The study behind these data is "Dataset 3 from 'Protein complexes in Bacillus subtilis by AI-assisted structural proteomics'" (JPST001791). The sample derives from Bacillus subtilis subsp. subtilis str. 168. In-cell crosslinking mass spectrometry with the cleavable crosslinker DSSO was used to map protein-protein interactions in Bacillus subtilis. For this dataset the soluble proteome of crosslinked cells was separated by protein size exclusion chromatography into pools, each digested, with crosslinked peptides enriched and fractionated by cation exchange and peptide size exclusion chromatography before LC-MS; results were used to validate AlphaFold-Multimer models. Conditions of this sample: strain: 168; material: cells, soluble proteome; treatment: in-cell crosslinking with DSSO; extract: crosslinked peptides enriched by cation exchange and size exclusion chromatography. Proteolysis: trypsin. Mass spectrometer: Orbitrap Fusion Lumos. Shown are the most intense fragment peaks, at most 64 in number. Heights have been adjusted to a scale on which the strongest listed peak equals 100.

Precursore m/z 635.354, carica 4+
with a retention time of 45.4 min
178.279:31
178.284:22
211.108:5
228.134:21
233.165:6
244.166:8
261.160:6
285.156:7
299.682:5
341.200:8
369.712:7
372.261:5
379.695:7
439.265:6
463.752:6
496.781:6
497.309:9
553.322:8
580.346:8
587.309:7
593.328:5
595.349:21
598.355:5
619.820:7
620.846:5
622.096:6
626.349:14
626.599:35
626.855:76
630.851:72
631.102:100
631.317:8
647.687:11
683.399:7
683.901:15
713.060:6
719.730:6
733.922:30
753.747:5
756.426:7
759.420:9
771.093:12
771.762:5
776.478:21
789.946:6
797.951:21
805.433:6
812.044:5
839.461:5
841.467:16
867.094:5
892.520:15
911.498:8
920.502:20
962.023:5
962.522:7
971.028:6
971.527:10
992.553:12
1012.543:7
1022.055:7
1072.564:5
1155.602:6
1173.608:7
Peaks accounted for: 211.108 (b2-NH3) | 228.134 (b2) | 233.165 (internal IF-CO) | 244.166 (y2) | 261.160 (internal IF) | 285.156 (b3) | 372.261 (y3) | 439.265 (y8++) | 496.781 (y9++) | 497.309 (b5) | 553.322 (y10++) | 580.346 (b6-H2O) | 598.355 (b6) | 626.855 (y11++) | 630.851 (prec-H2O++++) | 631.102 (prec-NH3++++) | 647.687 (y18+++) | 683.399 (y12++) | 733.922 (y13++) | 756.426 (b8) | 771.093 (y22+++) | 776.478 (y7) | 797.951 (y14++) | 839.461 (b9-H2O) | 841.467 (y15++) | 911.498 (y17-H2O++) | 920.502 (y17++) | 962.023 (y18-H2O++) | 962.522 (y18-H2O++ 13C) | 971.028 (y18++) | 971.527 (y18++ 13C) | 992.553 (y9) | 1012.543 (y19-H2O++) | 1072.564 (b11) | 1155.602 (b12-H2O) | 1173.608 (b12)
What it could be: {"VQGVLTTGTSQTIFIDTPGIHKPK": "99%"}
Modified residues: none
Calculated mass: 2537.3853 Da
Protein: GTPase Era (era, P42182)
Residues: 47-70
Organism: Bacillus subtilis